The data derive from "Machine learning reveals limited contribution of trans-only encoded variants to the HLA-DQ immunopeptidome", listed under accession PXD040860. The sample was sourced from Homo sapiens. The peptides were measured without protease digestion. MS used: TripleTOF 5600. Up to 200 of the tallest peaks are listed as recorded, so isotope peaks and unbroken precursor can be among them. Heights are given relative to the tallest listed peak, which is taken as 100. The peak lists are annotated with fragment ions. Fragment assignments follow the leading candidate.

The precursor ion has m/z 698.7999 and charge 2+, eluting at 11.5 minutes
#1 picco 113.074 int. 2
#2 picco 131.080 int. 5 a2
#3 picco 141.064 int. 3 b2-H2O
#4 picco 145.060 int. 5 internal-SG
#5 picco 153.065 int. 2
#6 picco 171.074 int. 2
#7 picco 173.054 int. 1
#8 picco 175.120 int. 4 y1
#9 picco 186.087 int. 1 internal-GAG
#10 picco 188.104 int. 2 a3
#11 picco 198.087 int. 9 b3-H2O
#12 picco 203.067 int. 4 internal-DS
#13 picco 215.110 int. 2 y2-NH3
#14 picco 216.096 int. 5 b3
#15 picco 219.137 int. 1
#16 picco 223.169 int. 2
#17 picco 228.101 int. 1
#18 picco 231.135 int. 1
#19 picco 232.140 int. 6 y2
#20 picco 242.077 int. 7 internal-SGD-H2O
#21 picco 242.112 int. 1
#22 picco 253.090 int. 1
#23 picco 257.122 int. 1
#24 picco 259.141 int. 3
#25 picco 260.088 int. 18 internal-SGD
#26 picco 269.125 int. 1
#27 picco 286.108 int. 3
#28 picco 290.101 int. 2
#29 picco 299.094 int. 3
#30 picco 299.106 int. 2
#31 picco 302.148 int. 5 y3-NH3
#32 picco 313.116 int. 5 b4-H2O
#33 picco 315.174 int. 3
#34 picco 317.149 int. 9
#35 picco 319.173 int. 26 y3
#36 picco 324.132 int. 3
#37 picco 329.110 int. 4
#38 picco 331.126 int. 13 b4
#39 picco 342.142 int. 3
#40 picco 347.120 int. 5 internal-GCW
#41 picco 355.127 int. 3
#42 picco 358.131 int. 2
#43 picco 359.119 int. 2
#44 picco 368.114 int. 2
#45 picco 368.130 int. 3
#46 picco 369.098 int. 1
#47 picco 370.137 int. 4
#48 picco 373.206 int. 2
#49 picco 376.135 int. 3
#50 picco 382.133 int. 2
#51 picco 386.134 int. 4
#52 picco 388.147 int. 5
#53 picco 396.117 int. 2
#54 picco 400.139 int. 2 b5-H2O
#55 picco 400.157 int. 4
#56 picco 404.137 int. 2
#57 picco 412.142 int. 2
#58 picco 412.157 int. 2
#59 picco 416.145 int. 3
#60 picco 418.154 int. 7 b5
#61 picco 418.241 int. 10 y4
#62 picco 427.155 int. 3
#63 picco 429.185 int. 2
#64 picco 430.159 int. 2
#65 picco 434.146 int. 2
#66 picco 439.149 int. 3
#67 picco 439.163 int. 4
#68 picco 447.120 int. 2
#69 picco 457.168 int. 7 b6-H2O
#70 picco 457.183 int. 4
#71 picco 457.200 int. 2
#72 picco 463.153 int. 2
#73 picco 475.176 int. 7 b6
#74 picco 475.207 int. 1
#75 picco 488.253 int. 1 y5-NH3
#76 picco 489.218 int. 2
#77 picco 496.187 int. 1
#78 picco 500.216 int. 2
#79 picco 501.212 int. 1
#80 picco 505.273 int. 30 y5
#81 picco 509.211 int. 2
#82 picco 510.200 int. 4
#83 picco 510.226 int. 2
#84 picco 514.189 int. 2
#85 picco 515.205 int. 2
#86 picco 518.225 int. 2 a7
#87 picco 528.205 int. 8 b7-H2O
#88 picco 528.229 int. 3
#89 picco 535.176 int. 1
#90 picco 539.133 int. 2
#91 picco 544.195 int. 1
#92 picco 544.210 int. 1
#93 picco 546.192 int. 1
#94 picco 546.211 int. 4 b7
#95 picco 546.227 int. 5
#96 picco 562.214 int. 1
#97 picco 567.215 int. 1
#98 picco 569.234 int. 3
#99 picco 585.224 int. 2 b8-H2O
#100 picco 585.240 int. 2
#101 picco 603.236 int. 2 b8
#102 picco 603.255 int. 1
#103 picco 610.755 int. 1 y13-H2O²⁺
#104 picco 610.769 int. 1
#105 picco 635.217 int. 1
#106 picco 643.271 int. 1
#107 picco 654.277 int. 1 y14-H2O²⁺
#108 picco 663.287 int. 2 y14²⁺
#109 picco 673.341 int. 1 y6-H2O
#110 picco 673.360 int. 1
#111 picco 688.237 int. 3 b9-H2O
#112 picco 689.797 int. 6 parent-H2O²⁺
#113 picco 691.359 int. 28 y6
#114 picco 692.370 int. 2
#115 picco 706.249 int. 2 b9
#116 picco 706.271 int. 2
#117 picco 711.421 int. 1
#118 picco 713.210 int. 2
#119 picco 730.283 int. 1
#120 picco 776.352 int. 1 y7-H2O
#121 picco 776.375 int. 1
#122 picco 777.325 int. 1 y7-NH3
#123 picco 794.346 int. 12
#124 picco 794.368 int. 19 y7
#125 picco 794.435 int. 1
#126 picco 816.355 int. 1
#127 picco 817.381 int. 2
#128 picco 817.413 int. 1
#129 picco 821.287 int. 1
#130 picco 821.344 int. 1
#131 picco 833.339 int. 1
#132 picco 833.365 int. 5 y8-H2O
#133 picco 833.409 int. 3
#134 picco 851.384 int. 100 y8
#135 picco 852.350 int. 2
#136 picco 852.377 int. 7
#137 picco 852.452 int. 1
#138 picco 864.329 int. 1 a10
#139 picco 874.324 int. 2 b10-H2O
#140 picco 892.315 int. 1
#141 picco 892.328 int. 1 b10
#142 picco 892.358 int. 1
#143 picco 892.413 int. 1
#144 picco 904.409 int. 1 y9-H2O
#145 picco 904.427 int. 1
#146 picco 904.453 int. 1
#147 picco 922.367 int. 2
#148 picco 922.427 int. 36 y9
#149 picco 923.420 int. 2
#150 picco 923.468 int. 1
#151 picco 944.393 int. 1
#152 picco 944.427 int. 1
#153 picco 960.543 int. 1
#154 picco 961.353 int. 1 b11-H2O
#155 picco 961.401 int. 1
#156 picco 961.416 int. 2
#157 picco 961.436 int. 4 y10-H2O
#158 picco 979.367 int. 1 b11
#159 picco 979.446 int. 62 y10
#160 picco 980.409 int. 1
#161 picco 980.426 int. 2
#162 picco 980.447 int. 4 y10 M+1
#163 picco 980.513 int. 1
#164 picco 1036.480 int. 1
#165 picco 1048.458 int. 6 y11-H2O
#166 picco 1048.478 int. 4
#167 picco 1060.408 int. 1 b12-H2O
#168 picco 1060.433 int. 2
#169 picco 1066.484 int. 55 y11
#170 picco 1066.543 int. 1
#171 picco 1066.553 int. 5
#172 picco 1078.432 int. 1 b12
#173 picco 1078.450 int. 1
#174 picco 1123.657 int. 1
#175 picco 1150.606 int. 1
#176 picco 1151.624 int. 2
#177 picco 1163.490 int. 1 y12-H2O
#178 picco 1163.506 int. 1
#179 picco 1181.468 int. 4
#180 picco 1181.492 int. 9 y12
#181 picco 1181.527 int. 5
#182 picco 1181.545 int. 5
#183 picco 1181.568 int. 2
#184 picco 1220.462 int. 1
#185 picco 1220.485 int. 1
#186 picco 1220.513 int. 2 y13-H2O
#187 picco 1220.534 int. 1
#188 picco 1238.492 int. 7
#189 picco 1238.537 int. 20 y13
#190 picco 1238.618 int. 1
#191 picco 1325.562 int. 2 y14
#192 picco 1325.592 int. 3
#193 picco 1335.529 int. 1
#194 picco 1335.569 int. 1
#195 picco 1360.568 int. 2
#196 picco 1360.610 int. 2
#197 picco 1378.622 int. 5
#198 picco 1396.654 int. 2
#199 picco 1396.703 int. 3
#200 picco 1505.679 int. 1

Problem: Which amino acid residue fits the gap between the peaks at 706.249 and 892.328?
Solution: gap=186.079; residue=tryptophan (W); residue mass=186.079

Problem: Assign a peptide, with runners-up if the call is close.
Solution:
- ASGDSGAGCWSVSGR	confident, 99%

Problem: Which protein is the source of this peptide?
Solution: Tripeptidyl-peptidase 1 (TPP1, O14773), residues 357 to 371.

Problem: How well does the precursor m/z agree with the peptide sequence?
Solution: The deviation from the calculated m/z of 698.7991 is +1.1 ppm.

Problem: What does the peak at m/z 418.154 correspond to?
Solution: Peak at m/z 418.154, assigned b5: the first 5 residues (ASGDS), charge 1+.